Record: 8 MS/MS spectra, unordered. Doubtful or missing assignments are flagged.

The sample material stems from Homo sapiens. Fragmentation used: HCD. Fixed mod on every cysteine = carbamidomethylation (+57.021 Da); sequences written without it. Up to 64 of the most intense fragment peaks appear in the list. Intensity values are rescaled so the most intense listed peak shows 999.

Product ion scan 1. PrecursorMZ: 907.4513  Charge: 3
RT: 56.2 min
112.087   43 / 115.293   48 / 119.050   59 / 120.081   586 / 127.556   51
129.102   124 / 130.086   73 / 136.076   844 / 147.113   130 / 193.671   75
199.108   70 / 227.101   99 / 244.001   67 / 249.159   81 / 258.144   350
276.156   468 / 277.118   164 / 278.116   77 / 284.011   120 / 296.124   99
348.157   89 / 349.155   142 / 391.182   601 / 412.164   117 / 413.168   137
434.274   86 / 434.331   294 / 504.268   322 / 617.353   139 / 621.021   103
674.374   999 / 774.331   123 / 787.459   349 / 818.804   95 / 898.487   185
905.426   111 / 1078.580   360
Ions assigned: 147.11 [y1]; 276.16 [y2]; 391.18 [y3]; 504.27 [y4]; 617.35 [y5]; 674.37 [y6]; 787.46 [y7]; 1078.58 [y9]; 905.43 [b8]; 129.10 [y1-H2O]; 130.09 [y1-NH3]; 258.14 [y2-H2O]; 898.49 [y8-NH3]; 774.33 [b7-H2O]; 199.11 [internal PE-CO]; 227.10 [internal PE]; 277.12 [internal EF]; 278.12 [internal GGY]; 348.16 [internal AEF]; 120.08 [imm(F)]; 136.08 [imm(Y)]
Rank 1: YSDPESIIGGYAEFLYQIGLLDEK (confidence 0.90)
Calculated mass: 2719.3269 Da | Bonds covered: 9 of 23 | From protein: Probable serine carboxypeptidase CPVL (CPVL, Q9H3G5) | Precursor neutral mass: 2719.332 Da

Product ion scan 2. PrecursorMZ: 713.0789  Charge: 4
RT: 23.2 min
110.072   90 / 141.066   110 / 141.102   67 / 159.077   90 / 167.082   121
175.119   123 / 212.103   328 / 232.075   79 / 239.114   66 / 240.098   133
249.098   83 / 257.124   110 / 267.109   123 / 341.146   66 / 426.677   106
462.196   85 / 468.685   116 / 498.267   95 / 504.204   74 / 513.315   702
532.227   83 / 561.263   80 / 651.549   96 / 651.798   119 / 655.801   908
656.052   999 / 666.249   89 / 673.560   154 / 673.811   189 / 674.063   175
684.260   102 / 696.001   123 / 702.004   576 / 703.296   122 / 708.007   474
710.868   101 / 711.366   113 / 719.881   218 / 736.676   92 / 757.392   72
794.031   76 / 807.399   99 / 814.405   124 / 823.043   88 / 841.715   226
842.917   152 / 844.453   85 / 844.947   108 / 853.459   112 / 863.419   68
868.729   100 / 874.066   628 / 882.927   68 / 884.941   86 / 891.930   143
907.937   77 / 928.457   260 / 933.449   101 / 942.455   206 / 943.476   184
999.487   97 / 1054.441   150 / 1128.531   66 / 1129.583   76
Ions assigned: 175.12 [y1]; 513.32 [y5]; 757.39 [y7]; 814.41 [y8]; 999.49 [y10]; 1128.53 [y11]; 807.40 [y16^2+]; 842.92 [y17^2+]; 736.68 [y21^3+]; 841.72 [y25^3+]; 874.07 [y26^3+]; 655.80 [y26^4+]; 673.56 [y27^4+]; 159.08 [b2]; 141.07 [b2-H2O]; 212.10 [b3-H2O]; 110.07 [imm(H)]; 656.05 [y26^4+ isotope]; 673.81 [y27^4+ isotope]; 674.06 [y27^4+ 2nd isotope]
Rank 1: ASAPGSGNPCHEASAAQKENAGEDPGLAR (confidence 0.90)
Calculated mass: 2848.2794 Da | Bonds covered: 12 of 28 | From protein: Dermcidin (DCD, P81605) | Precursor neutral mass: 2848.286 Da

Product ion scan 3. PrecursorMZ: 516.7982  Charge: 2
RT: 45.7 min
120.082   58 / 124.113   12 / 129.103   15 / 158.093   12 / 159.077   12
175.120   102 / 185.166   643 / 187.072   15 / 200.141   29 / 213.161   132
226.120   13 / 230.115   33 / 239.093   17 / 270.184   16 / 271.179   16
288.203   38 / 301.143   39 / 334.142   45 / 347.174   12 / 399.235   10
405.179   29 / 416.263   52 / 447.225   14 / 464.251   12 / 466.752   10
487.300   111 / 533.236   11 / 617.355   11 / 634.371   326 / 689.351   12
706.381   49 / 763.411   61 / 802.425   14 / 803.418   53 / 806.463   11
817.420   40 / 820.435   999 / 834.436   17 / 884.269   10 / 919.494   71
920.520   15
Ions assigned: 175.12 [y1]; 288.20 [y2]; 416.26 [y3]; 487.30 [y4]; 634.37 [y5]; 763.41 [y6]; 820.44 [y7]; 919.49 [y8]; 213.16 [b2]; 270.18 [b3]; 158.09 [y1-NH3]; 271.18 [y2-NH3]; 399.24 [y3-NH3]; 802.43 [y7-H2O]; 803.42 [y7-NH3]; 185.17 [a2]; 159.08 [internal GE-CO]; 187.07 [internal GE]; 334.14 [internal GEF]; 347.17 [internal FAQ]; 405.18 [internal GEFA]; 120.08 [imm(F)]
Rank 1: LVGEFAQIR (confidence 0.99)
Calculated mass: 1031.5764 Da | Bonds covered: 8 of 8 | From protein: Dynein regulatory complex protein 10 (IQCD, Q96DY2) | Precursor neutral mass: 1031.582 Da

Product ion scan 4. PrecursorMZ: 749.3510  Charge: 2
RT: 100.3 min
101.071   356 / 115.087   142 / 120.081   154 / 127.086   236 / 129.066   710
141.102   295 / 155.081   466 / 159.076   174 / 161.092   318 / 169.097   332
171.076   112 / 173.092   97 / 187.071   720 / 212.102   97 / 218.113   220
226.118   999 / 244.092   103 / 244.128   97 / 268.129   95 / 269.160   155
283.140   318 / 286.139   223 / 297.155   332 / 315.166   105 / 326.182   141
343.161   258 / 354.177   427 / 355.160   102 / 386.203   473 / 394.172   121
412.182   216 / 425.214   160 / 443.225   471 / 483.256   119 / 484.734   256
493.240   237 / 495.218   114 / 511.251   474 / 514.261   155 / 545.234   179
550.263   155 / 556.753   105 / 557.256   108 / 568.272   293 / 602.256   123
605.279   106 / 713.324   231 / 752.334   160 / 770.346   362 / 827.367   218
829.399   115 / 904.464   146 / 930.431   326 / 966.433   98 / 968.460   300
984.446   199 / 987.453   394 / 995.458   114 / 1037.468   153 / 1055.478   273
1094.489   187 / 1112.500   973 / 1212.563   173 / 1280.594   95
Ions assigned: 161.09 [y2]; 218.11 [y3]; 386.20 [y5]; 443.23 [y6]; 514.26 [y7]; 930.43 [y11]; 987.45 [y12]; 1212.56 [y15]; 187.07 [b2]; 286.14 [b3]; 343.16 [b4]; 511.25 [b6]; 568.27 [b7]; 984.45 [b11]; 1055.48 [b12]; 1112.50 [b13]; 1280.59 [b15]; 268.13 [b3-H2O]; 493.24 [b6-H2O]; 550.26 [b7-H2O]; 966.43 [b11-H2O]; 1037.47 [b12-H2O]; 1094.49 [b13-H2O]; 159.08 [a2]; 315.17 [a4]; 483.26 [a6]; 101.07 [internal AG-CO]; 127.09 [internal GP-CO]; 129.07 [internal AG]; 141.10 [internal PA-CO]; 155.08 [internal GP]; 169.10 [internal PA]; 226.12 [internal GPA]; 283.14 [internal GPAG]; 297.16 [internal AGPA]; 495.22 [internal PAGPN[Deamidated]G]; 545.23 [internal PN[Deamidated]GFAG]; 120.08 [imm(F)]
Rank 1: GEVGPAGPN[Deamidated]GFAGPAGAA (confidence 0.99)
Calculated mass: 1496.6896 Da | Bonds covered: 10 of 17 | From protein: Collagen alpha-2(I) chain (COL1A2, P08123) | Precursor neutral mass: 1496.687 Da

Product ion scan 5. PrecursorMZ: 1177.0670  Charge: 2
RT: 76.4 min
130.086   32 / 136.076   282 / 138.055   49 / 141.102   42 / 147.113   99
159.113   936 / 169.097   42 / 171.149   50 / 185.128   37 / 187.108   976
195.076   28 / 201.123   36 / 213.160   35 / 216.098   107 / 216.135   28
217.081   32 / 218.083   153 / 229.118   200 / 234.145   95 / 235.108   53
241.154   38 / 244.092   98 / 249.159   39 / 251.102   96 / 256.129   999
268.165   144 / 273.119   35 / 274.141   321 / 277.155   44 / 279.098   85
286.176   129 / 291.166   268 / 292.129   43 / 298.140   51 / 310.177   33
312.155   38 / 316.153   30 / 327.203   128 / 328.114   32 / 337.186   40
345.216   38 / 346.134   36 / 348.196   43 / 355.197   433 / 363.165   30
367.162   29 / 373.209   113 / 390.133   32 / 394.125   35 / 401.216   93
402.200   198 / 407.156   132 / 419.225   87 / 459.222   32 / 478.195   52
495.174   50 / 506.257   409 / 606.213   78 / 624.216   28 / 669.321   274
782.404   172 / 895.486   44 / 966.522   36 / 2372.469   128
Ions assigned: 147.11 [y1]; 234.15 [y2]; 291.17 [y3]; 419.23 [y4]; 506.26 [y5]; 669.32 [y6]; 782.40 [y7]; 895.49 [y8]; 966.52 [y9]; 187.11 [b2]; 274.14 [b3]; 373.21 [b4]; 130.09 [y1-NH3]; 216.14 [y2-H2O]; 401.22 [y4-H2O]; 402.20 [y4-NH3]; 169.10 [b2-H2O]; 256.13 [b3-H2O]; 355.20 [b4-H2O]; 159.11 [a2]; 345.22 [a4]; 185.13 [internal AL]; 201.12 [internal VE-CO]; 216.10 [internal SQ]; 217.08 [internal TD]; 229.12 [internal VE]; 235.11 [internal YA]; 244.09 [internal DQ]; 249.16 [internal LY-CO]; 251.10 [internal YS]; 268.17 [internal VSV-H2O]; 273.12 [internal SQG]; 277.16 [internal LY]; 279.10 [internal DY]; 286.18 [internal VSV]; 292.13 [internal QY]; 363.17 [internal QYA]; 394.13 [internal DYD]; 407.16 [internal YDQ]; 478.20 [internal DQYA]; 495.17 [internal TDYD]; 136.08 [imm(Y)]
Rank 1: SVSVVETDYDQYALLYSQGSK selected as M+1 (confidence 0.90)
Calculated mass: 2351.1169 Da | Bonds covered: 12 of 20 | From protein: Prostaglandin-H2 D-isomerase (PTGDS, P41222) | Precursor neutral mass: 2352.119 Da (M+1 peak)

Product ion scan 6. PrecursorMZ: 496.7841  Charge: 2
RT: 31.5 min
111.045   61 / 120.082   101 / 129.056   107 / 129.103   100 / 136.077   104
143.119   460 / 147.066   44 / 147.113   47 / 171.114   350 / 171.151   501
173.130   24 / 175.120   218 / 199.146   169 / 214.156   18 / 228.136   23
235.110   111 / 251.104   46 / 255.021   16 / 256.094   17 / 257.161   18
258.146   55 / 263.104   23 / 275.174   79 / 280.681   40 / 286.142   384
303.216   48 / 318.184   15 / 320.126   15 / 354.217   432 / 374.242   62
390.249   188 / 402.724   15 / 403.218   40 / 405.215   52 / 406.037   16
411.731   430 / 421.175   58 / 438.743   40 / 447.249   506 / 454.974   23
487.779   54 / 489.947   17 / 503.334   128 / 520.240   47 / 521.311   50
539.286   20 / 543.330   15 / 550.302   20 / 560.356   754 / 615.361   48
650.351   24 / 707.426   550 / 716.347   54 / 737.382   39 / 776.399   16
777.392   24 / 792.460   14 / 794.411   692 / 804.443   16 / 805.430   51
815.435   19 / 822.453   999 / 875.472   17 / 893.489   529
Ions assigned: 147.11 [y1]; 303.22 [y2]; 390.25 [y3]; 503.33 [y4]; 560.36 [y5]; 280.68 [y5^2+]; 707.43 [y6]; 354.22 [y6^2+]; 822.45 [y7]; 411.73 [y7^2+]; 893.49 [y8]; 447.25 [y8^2+]; 171.11 [b2]; 286.14 [b3]; 129.10 [y1-H2O]; 543.33 [y5-NH3]; 804.44 [y7-H2O]; 805.43 [y7-NH3]; 402.72 [y7-H2O^2+]; 403.22 [y7-NH3^2+]; 875.47 [y8-H2O]; 143.12 [a2]; 258.15 [a3]; 487.78 [p-H2O^2+]; 235.11 [internal DF-CO]; 263.10 [internal DF]; 318.18 [internal FGL]; 320.13 [internal DFG]; 405.22 [internal FGLS]; 120.08 [imm(F)]
Rank 1: VADFGLSRK (confidence 0.99)
Calculated mass: 991.5451 Da | Bonds covered: 8 of 8 | From protein: Tyrosine-protein kinase receptor TYRO3 (TYRO3, Q06418) | Precursor neutral mass: 991.554 Da

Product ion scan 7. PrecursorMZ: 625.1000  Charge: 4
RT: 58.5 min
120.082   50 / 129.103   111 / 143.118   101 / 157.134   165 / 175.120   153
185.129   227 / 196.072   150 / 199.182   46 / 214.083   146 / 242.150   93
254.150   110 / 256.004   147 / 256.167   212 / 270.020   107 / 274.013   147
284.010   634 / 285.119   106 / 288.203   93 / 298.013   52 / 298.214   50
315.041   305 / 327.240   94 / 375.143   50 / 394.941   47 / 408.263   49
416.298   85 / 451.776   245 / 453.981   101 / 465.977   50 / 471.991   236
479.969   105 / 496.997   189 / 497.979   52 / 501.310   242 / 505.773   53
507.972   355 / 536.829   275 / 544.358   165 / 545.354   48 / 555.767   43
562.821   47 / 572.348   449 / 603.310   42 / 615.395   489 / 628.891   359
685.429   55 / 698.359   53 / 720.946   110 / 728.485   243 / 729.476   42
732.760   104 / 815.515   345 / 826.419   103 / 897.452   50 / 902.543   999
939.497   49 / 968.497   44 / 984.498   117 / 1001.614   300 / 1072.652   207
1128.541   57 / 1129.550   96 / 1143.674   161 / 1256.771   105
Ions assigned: 175.12 [y1]; 288.20 [y2]; 416.30 [y3]; 544.36 [y4]; 615.40 [y5]; 728.49 [y6]; 815.52 [y7]; 408.26 [y7^2+]; 902.54 [y8]; 451.78 [y8^2+]; 1001.61 [y9]; 501.31 [y9^2+]; 1072.65 [y10]; 536.83 [y10^2+]; 1143.67 [y11]; 572.35 [y11^2+]; 1256.77 [y12]; 628.89 [y12^2+]; 685.43 [y13^2+]; 720.95 [y14^2+]; 1128.54 [b12]; 214.08 [b3-H2O]; 285.12 [b4-H2O]; 555.77 [b12-H2O^2+]; 157.13 [internal AL-CO]; 185.13 [internal AL]; 242.15 [internal LQ]; 256.17 [internal AAI]; 298.21 [internal AIL]
Rank 1: GSSALQRNDGAAILAAVSSIAQKIR (confidence 0.90)
Calculated mass: 2496.3772 Da | Bonds covered: 14 of 24 | From protein: NADH-ubiquinone oxidoreductase 75 kDa subunit, mitochondrial (NDUFS1, P28331) | Precursor neutral mass: 2496.371 Da

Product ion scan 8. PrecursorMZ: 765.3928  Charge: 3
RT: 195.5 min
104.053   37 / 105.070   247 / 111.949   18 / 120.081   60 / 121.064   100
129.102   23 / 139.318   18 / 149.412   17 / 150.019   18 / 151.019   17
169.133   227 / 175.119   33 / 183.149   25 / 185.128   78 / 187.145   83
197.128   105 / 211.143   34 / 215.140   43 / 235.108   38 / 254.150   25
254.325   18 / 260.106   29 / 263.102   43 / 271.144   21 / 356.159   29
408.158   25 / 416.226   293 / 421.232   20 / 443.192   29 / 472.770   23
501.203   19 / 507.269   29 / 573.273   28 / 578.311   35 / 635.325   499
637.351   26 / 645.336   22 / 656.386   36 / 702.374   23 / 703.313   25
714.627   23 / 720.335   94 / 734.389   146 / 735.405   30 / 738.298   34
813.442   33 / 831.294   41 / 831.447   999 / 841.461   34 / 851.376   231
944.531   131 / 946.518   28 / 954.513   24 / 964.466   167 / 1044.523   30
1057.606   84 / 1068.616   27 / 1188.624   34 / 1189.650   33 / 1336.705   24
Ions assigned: 175.12 [y1]; 507.27 [y4]; 578.31 [y5]; 635.33 [y6]; 734.39 [y7]; 831.45 [y8]; 416.23 [y8^2+]; 944.53 [y9]; 472.77 [y9^2+]; 1057.61 [y10]; 169.13 [internal PV-CO]; 183.15 [internal LP-CO]; 185.13 [internal LA]; 197.13 [internal PV]; 211.14 [internal LP]; 254.15 [internal PVG]; 408.16 [internal EFM]; 104.05 [imm(M)]; 120.08 [imm(F)]
Rank 1: AGNKLAM[Oxidation]QEFMILPVGAANFR (confidence 0.50); AGNKLAMQEFM[Oxidation]ILPVGAANFR (confidence 0.35)
From protein: Alpha-enolase (ENO1, P06733) | Precursor neutral mass: 2293.157 Da